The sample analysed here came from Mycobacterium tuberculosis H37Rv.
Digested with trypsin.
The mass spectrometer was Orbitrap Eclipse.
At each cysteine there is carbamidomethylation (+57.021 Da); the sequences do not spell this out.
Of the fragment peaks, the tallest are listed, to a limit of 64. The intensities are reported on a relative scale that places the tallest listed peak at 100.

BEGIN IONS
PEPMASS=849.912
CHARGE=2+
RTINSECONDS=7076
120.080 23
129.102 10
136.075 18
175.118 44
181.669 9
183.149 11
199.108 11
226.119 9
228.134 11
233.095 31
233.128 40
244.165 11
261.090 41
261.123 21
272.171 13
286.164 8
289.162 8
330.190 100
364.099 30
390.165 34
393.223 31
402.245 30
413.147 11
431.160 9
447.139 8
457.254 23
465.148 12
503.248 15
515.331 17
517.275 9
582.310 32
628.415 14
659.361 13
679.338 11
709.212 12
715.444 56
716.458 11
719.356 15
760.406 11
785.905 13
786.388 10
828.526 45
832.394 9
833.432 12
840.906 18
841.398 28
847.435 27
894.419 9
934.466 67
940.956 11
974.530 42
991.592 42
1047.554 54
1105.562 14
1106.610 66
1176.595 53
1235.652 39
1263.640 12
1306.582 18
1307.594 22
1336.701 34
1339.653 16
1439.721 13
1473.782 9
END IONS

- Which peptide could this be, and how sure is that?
  FDPYELSSTQGWLR 99%

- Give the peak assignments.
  [(120.080, "Imm-F"), (136.075, "Imm-Y"), (175.118, "y1"), (390.165, "int(PYE)"), (457.254, "y3-17"), (503.248, "int(PYEL)"), (659.361, "y5"), (760.406, "y6"), (840.906, "p-18^2"), (841.398, "p-17^2"), (847.435, "y7"), (934.466, "y8"), (1047.554, "y9"), (1176.595, "y10"), (1339.653, "y11")]